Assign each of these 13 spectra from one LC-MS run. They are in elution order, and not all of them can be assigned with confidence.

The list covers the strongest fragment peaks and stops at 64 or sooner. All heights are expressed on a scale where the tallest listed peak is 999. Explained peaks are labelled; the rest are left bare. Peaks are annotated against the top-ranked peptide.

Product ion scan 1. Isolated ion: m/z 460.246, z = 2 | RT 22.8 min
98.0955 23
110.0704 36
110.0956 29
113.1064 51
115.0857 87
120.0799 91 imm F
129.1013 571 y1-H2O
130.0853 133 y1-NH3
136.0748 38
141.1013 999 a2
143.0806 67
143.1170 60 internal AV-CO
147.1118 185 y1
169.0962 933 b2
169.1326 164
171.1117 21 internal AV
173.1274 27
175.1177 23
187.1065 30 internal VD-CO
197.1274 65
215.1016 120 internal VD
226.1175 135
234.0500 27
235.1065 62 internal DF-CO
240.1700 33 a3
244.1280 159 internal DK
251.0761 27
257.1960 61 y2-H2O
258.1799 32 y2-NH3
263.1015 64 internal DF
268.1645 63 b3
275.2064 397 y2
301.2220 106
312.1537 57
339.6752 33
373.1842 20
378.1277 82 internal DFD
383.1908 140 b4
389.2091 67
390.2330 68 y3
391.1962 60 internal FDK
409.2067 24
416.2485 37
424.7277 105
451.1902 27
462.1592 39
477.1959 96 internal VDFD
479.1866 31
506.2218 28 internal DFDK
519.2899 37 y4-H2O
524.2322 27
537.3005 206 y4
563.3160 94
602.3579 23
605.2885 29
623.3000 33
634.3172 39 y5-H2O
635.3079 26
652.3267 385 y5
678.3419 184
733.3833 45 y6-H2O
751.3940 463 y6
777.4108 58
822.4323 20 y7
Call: (+26.02)-AAVDFDKK
Estimated confidence: 90%
Precursor neutral mass: 918.477 Da

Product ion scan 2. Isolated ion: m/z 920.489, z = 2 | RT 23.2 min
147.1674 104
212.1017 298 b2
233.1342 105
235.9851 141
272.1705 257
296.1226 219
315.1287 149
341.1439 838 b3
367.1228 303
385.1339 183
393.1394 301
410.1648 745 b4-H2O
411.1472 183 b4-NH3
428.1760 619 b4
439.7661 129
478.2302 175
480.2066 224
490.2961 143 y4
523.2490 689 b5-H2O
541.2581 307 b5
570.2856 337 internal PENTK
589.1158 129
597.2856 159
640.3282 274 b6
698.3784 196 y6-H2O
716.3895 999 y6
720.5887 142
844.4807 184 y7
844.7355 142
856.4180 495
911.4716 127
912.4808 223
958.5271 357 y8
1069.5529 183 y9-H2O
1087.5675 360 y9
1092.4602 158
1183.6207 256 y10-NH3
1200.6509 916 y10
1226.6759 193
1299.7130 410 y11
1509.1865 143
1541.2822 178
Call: (+26.02)-QGESLVLENKPENTKK
Estimated confidence: 90%
Precursor neutral mass: 1838.963 Da

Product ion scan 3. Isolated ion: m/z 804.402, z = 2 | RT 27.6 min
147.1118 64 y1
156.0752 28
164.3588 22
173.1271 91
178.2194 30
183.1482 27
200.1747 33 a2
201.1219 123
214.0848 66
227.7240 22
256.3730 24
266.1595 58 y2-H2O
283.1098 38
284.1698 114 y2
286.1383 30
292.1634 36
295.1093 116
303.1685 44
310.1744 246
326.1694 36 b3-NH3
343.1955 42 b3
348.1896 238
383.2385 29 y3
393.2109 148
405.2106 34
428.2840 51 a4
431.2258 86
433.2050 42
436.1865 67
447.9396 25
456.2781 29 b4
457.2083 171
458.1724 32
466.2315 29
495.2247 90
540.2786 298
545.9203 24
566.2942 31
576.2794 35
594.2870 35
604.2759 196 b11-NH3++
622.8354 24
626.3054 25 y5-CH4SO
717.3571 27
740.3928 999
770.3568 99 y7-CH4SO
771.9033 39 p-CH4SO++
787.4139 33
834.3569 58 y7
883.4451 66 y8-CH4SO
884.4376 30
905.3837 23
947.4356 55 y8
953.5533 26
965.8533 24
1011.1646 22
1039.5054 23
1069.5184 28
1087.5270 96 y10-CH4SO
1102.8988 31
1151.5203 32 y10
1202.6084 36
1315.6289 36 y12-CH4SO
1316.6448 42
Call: KVDLGFIGSC(+57.02)M(+15.99)VHK at M+1
Estimated confidence: 85%
Precursor neutral mass: 1606.789 Da (M+1 peak)

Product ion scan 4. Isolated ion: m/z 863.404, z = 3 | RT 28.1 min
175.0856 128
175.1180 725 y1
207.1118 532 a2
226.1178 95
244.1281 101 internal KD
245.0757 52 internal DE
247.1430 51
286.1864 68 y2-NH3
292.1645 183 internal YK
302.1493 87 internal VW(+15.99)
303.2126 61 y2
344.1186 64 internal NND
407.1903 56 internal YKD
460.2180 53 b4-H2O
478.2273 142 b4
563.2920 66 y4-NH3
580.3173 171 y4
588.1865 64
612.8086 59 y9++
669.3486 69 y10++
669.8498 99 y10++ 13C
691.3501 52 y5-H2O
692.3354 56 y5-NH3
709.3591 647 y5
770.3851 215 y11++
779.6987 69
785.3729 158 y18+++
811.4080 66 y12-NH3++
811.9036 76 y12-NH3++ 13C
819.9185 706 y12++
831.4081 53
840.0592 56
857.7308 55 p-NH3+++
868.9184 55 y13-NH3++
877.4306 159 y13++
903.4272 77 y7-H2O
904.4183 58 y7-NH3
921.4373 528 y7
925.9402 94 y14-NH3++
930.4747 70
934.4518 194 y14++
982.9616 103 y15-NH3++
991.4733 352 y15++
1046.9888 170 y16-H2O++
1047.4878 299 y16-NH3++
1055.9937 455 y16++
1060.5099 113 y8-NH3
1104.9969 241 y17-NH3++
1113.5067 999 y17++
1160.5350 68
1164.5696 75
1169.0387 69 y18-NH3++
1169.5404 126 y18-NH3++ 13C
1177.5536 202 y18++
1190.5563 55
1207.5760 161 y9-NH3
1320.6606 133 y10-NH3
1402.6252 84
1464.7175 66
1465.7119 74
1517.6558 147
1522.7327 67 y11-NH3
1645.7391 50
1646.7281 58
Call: AYKDENNDVW(+15.99)LFRPDENYKR
Estimated confidence: 90%
Precursor neutral mass: 2587.190 Da

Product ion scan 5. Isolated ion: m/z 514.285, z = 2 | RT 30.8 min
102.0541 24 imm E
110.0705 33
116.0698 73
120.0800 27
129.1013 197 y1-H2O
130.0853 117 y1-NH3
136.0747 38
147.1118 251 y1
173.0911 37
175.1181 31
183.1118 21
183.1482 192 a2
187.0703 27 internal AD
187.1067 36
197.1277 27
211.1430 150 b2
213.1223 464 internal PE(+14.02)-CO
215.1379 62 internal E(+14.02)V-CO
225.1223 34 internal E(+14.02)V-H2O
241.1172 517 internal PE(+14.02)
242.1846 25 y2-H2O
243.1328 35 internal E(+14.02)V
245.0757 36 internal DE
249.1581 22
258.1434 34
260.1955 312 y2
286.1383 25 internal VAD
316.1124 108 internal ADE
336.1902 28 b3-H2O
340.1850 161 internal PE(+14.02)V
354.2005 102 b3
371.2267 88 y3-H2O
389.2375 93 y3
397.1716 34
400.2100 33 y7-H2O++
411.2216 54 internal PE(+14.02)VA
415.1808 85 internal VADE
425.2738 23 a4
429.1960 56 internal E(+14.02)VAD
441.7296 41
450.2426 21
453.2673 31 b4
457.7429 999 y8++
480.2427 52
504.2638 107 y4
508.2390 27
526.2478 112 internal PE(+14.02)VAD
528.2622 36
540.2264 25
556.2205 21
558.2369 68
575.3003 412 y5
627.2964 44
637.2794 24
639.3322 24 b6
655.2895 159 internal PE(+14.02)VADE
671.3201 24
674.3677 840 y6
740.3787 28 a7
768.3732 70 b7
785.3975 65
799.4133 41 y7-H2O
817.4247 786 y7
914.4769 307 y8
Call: LPE(+14.02)VADEIK
Estimated confidence: 90%
Precursor neutral mass: 1026.555 Da

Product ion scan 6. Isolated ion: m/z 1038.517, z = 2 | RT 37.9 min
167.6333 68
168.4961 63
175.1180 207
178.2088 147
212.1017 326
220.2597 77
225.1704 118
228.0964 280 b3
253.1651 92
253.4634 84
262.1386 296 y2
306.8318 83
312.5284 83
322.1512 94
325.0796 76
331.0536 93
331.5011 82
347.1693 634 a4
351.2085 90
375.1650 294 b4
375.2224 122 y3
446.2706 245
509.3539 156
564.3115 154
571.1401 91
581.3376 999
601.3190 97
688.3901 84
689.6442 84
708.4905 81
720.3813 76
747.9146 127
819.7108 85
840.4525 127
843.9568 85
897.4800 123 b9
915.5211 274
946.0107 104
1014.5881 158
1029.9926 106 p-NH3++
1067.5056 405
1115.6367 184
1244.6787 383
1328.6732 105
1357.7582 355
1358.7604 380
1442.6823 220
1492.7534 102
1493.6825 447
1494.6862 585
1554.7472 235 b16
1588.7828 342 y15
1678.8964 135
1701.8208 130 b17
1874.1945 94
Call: (+26.02)-SGGFIPGVRPGAETSDFLDK
Estimated confidence: 30%
Precursor neutral mass: 2075.019 Da

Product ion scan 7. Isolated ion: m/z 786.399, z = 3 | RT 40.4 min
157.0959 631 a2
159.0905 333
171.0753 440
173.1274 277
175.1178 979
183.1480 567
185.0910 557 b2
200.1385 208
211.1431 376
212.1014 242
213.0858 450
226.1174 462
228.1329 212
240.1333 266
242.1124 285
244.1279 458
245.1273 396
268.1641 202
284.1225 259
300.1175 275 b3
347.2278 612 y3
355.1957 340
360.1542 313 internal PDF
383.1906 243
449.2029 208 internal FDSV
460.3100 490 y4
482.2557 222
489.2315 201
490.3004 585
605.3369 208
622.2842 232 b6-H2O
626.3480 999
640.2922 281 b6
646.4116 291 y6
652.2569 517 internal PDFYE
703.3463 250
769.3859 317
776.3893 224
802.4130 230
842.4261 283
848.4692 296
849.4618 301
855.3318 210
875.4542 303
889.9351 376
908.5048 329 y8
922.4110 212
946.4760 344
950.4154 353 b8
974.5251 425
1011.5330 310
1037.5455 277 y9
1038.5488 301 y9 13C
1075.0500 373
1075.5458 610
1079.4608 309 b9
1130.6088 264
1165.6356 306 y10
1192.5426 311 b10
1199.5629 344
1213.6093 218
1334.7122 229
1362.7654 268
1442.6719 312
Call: (+26.02)-SADKPDFYEIKEFDSVISLK
Estimated confidence: 70%
Precursor neutral mass: 2356.175 Da

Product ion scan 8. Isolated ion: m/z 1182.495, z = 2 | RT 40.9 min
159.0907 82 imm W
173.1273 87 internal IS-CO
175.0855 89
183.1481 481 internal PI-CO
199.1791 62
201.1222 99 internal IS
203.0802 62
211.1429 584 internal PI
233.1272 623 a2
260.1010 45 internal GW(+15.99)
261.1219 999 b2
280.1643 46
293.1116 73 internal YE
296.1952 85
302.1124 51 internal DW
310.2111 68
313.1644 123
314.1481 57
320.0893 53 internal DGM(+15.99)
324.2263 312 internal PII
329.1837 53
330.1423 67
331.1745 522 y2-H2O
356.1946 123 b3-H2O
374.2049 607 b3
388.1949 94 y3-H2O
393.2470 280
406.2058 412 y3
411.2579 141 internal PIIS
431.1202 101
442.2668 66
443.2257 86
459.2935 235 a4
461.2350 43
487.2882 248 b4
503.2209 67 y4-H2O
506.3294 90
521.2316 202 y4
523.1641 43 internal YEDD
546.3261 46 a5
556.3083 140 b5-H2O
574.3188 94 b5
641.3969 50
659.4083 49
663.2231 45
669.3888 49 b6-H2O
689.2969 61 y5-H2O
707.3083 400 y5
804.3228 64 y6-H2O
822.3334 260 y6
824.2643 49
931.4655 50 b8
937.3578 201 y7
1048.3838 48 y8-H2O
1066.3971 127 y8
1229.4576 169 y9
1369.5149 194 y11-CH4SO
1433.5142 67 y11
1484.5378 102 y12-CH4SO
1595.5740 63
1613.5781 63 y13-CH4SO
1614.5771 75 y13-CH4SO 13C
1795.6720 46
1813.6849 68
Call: YPIISIEDGM(+15.99)YEDDWDGW(+15.99)K
Estimated confidence: 75%
Precursor neutral mass: 2362.975 Da

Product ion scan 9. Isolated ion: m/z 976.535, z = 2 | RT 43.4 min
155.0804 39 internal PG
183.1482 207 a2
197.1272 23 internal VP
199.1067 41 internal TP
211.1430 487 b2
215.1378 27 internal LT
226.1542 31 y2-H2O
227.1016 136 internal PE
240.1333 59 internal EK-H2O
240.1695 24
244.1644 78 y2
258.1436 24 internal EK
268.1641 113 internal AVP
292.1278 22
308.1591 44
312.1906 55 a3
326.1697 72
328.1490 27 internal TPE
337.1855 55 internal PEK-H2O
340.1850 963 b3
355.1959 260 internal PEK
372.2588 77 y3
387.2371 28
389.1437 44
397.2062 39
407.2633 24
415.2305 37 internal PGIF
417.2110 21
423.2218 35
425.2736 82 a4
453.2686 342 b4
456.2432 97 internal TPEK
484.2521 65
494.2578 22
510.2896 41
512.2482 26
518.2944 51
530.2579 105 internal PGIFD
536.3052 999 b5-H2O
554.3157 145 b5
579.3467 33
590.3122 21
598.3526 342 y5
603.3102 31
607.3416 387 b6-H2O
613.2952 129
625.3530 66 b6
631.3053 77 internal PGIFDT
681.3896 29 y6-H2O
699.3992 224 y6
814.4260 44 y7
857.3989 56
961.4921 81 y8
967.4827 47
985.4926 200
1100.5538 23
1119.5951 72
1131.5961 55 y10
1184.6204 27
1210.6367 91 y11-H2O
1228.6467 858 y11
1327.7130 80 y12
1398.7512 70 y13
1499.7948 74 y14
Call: (+26.02)-IAELTAVPGIFDTPEKPK
Estimated confidence: 90%
Precursor neutral mass: 1951.055 Da

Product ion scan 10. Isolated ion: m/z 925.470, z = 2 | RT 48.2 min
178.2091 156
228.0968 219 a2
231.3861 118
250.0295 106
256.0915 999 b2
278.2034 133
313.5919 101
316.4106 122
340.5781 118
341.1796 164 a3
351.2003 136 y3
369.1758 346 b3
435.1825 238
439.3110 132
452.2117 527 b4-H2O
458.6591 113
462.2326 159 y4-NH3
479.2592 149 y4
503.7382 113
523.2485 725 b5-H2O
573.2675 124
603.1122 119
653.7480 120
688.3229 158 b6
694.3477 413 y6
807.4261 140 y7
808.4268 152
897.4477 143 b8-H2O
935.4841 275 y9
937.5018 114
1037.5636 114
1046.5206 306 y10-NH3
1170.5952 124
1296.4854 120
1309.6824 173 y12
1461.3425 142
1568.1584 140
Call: (+26.02)-DNLTAFVQGAISQQGFK
Estimated confidence: 90%
Precursor neutral mass: 1848.925 Da

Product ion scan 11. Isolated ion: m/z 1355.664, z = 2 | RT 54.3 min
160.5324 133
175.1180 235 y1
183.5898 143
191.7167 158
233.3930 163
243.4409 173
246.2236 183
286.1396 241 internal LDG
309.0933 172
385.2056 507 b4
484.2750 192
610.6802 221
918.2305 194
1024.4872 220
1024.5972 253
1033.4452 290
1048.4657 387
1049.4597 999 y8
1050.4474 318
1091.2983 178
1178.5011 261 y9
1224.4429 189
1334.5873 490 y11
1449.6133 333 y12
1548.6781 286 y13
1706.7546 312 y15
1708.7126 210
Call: VLDGLVFLFSAVDGVEPQSETNW(+31.99)R
Estimated confidence: 35%
Precursor neutral mass: 2709.313 Da

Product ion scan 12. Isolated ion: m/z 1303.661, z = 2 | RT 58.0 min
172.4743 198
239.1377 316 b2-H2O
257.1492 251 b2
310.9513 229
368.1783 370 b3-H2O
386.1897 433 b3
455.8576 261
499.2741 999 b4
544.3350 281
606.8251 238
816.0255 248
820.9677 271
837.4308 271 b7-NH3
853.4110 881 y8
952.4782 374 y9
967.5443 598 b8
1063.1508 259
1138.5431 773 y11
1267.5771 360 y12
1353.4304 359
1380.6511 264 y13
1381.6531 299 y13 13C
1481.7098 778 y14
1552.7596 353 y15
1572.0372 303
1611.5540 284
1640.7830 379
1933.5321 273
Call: (+42.01)-LTELLQNLSATLEGEVGGAYTTQR
Estimated confidence: 40%
Precursor neutral mass: 2605.307 Da

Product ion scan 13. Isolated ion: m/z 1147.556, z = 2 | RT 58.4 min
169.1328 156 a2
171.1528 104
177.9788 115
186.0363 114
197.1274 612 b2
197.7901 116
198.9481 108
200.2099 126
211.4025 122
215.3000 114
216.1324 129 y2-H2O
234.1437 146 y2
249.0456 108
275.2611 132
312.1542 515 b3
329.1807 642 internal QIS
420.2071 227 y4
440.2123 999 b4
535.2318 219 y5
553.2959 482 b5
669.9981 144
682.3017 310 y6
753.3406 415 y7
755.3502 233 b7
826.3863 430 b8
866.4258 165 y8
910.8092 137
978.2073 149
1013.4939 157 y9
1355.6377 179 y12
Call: (+26.02)-VADQISDALIDNFLAFDADSK
Estimated confidence: 90%
Precursor neutral mass: 2293.097 Da

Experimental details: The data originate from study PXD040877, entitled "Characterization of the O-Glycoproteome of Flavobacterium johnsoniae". Source organism: Flavobacterium johnsoniae UW101. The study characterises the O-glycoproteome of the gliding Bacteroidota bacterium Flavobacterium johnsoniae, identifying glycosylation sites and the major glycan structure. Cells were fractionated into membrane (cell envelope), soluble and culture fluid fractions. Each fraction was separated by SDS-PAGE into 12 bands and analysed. Conditions of this sample: strain: UW101; material: soluble fraction; extract: SDS-PAGE gel bands, trypsin digest. For digestion, trypsin was used. Spectra were acquired on Orbitrap Fusion Lumos.